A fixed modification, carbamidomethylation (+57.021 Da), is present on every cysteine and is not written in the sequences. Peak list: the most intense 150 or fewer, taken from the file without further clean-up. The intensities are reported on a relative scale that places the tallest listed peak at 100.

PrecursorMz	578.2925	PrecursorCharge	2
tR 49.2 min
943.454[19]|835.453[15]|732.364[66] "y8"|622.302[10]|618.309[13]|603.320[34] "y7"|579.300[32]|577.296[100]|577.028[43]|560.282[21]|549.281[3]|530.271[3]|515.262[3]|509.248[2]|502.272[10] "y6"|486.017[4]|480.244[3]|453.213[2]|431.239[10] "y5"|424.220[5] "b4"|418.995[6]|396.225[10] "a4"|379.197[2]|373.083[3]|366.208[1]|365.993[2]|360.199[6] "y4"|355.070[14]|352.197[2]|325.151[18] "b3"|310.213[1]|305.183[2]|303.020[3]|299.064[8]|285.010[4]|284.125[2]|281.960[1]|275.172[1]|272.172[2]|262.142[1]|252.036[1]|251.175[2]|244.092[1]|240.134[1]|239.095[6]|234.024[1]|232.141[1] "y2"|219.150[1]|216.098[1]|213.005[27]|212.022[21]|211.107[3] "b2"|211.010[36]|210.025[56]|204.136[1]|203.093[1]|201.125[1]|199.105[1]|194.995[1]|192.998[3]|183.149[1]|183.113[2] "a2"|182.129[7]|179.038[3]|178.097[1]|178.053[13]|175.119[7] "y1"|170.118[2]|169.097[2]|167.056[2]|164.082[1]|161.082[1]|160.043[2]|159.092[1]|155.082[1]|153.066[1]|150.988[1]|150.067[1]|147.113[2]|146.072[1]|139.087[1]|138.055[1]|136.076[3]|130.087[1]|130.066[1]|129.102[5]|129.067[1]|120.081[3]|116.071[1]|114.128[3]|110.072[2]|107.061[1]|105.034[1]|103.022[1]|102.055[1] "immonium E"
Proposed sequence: (pyro)-QVNVETAAGAGR, almost certain
PTMs: cyclisation to pyroglutamate on the N-terminus
Molecular formula: C47H78N16O18
Error: +2.1 ppm
Explained intensity: 24%
Cleavages seen: 9 of 11
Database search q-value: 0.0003
Protein: YdbS-like PH domain-containing protein (CHLRE_01g025350v5, A0A2K3E6F2)
Protein positions: 57-68
Species: Chlamydomonas reinhardtii
Measured neutral mass: 1154.570 Da
Stretches of unproven order: Q1-V2, G9-A10

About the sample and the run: Origin (species): Chlamydomonas reinhardtii. Conditions of this sample: material: isolated lipid droplets; treatment: nitrogen starvation; genotype: abhd1-1 knockout. Protein digestion was performed with trypsin. Run on Q Exactive HF.